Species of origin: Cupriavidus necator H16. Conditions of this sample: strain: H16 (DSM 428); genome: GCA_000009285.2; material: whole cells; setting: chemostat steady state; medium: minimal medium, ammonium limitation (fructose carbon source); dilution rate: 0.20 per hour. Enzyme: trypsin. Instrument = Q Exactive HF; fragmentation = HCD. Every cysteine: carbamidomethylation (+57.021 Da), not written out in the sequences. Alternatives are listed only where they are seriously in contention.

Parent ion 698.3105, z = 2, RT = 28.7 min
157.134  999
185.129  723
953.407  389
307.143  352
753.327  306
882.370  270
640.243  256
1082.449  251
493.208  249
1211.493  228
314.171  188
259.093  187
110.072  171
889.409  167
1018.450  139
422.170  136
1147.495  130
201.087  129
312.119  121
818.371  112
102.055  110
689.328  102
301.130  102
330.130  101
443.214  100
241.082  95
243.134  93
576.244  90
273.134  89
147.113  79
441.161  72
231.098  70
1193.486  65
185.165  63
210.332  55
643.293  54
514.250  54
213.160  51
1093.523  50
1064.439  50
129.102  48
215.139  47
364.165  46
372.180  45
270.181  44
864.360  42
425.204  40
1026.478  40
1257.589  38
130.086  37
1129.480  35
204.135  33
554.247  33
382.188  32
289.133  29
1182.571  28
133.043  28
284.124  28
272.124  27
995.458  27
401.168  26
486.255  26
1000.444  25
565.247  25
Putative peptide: ALEEAELM(+15.99)ADCK, 99%
Theoretical neutral mass: 1394.6058 Da; Mass error: +0.5 ppm; Bonds covered: 10 of 11; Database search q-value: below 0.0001; Measured neutral mass: 1394.606 Da
Peaks accounted for:
mz,ion
147.11,y1
307.14,y2
422.17,y3
493.21,y4
640.24,y5
753.33,y6
882.37,y7
953.41,y8
1082.45,y9
1211.49,y10
185.13,b2
314.17,b3
443.21,b4
514.25,b5
643.29,b6
129.10,y1-H2O
130.09,y1-NH3
289.13,y2-H2O
576.24,y5-CH4SO
689.33,y6-CH4SO
818.37,y7-CH4SO
864.36,y7-H2O
889.41,y8-CH4SO
1018.45,y9-CH4SO
1064.44,y9-H2O
1147.50,y10-CH4SO
1193.49,y10-H2O
425.20,b4-H2O
157.13,a2
486.26,a5
201.09,internal EA
215.14,internal LE-CO
231.10,internal EE-CO
241.08,internal EE-H2O
243.13,internal LE
259.09,internal EE
312.12,internal EEA-H2O
330.13,internal EEA
102.06,immonium E
133.04,immonium C(cam)